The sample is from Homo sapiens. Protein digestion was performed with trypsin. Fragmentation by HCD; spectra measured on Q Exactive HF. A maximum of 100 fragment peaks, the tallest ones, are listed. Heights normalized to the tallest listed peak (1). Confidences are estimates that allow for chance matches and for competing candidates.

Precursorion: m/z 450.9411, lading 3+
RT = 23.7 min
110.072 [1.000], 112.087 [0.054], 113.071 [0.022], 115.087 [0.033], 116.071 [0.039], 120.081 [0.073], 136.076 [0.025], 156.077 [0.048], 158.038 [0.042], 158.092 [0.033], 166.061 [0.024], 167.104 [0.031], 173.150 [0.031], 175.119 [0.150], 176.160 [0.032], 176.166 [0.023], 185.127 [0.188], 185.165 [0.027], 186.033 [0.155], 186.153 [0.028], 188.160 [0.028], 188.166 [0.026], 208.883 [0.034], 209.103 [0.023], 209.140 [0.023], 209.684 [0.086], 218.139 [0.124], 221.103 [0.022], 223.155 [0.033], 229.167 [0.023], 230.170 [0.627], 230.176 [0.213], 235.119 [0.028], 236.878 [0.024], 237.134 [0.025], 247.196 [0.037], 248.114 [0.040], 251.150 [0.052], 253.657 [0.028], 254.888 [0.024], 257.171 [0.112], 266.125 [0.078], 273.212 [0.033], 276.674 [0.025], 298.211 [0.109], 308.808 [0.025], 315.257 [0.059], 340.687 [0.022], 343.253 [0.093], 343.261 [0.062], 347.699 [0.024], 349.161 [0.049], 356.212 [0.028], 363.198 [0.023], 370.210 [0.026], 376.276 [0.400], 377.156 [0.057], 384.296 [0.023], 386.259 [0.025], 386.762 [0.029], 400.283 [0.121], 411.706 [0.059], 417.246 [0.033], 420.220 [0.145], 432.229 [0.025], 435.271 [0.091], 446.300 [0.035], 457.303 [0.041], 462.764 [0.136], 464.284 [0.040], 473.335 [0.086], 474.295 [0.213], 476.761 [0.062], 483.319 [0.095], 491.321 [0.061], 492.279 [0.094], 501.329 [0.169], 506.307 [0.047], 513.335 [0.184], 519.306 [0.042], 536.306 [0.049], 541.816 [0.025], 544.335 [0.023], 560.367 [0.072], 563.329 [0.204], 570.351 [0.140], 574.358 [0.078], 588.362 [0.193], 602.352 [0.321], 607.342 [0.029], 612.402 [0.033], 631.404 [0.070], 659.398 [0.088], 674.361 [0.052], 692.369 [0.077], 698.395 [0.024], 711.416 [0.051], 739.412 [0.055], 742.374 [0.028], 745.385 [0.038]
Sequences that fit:
1. (tmt)-LMQHVHK(tmt): 98%
Modified residues: a TMT 6/10/11-plex tag on the N-terminus and a TMT 6/10/11-plex tag on K7; Mass error: +0.5 ppm; Matched intensity: 40%; Cleavages seen: 6 of 6; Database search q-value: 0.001; Precursor neutral mass: 1349.801 Da; Stretches of unproven order: none
What each peak is: 110.072 [imm. H]; 230.170 [intact tag]; 257.171 [y2^2]; 315.257 [a1]; 343.253 [b1]; 370.210 [b4^2]; 376.276 [y1]; 446.300 [a2]; 474.295 [b2]; 513.335 [y2]; 574.358 [a3]; 602.352 [b3]; 612.402 [y3]; 711.416 [a4]; 739.412 [b4]